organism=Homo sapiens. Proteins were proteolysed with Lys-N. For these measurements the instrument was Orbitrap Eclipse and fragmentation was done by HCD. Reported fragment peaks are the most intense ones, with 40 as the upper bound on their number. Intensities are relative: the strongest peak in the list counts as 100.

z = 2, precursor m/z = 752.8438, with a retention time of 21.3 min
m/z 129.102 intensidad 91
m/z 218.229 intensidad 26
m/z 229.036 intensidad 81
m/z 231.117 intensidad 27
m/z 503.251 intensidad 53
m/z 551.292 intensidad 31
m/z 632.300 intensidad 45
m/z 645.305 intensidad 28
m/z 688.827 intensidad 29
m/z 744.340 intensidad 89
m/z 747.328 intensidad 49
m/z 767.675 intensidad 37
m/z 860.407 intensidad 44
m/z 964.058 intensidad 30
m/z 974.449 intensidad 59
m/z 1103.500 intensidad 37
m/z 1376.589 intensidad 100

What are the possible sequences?
KGSEENLDEAREQ - firm, 99%

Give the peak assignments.
1376.589 y12
744.340 precursor-NH3 2+
974.449 y8
503.251 y4
747.328 y6
632.300 y5
860.407 y7
1103.500 y9